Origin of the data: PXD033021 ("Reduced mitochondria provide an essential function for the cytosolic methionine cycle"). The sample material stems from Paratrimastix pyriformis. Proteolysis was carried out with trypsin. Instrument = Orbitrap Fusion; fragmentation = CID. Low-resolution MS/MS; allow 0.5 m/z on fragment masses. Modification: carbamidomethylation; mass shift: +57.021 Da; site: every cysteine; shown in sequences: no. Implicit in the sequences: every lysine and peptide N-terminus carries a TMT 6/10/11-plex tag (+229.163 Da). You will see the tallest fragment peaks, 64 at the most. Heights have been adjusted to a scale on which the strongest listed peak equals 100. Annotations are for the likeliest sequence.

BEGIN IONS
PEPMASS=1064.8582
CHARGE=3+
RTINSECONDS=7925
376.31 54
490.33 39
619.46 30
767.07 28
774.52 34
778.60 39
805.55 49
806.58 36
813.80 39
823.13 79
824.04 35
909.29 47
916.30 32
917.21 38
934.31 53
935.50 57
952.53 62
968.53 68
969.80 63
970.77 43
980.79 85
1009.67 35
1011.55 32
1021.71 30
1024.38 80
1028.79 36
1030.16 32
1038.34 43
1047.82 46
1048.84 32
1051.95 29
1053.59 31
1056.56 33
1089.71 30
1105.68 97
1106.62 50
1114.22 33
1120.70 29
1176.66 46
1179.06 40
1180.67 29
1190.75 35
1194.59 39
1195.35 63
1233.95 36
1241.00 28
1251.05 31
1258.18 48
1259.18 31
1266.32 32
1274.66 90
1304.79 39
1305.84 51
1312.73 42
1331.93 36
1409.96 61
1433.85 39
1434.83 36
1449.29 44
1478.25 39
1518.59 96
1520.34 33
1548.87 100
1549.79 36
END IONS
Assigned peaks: 376.31 y1, 619.46 y3, 805.55 y4, 968.53 y5, 1105.68 y6, 1233.95 y7, 1304.79 y8, 823.13 y11++, 916.30 y13++, 1176.66 b9, 1433.85 b11, 1548.87 b12, 980.79 b16++, 1194.59 b19++, 490.33 y2 or a2, 1106.62 y6 13C, 1434.83 b11 13C, 1549.79 b12 13C
Best match: QCESTVNAGWADLVQAQHYWENK - confident
Formula: C135[13C]8H212N36[15N]2O43S; Precursor error: +0.9 ppm; Matched intensity: 33%; Cleavages seen: 11 of 22; Protein match: Uncharacterized protein (PAPYR_5319, A0ABQ8UHT7); Organism: Paratrimastix pyriformis; Measured neutral mass: 3191.553 Da; Residues the ladder does not order: Q1-G9, L13-Q15, E21-N22